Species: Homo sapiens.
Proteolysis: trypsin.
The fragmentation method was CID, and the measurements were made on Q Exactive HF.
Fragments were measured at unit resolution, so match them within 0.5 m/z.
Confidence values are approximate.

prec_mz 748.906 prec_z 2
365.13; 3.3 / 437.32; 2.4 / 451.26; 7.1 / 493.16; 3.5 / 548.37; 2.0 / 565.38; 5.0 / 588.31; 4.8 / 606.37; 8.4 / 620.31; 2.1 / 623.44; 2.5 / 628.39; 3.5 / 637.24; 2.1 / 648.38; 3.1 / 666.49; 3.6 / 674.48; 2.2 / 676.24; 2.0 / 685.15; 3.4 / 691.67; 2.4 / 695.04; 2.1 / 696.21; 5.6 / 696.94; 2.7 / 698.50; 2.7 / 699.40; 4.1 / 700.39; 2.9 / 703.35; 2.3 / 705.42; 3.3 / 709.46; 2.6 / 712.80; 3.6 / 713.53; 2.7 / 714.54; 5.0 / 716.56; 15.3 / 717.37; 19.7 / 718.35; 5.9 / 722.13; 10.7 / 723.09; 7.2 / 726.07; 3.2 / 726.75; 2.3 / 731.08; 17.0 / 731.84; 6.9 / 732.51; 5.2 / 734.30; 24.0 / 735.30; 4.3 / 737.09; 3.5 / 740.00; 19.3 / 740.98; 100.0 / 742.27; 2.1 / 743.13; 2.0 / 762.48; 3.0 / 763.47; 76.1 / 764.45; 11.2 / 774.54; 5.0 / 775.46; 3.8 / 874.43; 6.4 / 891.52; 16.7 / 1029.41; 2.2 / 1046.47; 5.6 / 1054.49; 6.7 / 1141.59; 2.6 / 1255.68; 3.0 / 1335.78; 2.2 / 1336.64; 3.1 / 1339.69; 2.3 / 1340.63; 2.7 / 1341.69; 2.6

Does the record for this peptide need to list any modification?
Yes, list a TMTpro tag on K10.

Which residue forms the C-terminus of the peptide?
It is lysine (K).

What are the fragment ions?
451.26 y1 | 565.38 y2 | 666.49 y3 | 763.47 y4 | 891.52 y5 | 1054.49 y6 | 1141.59 y7 | 1255.68 y8 | 628.39 y8^2+ | 606.37 b5 | 734.30 b6 | 1046.47 b9 | 548.37 y2-NH3 | 648.38 y3-H2O | 588.31 b5-H2O | 717.37 b6-NH3 | 1029.41 b9-NH3 | 740.00 precursor-H2O^2+ | 718.35 b6-NH3 M+1 | 735.30 b6 M+1 | 764.45 y4 M+1

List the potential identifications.
LQNSYQPTNK(+304.21)
How sure: 99%

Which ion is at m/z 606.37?
For m/z 606.37, the assignment is b5: the first 5 residues (LQNSY), charge 1+.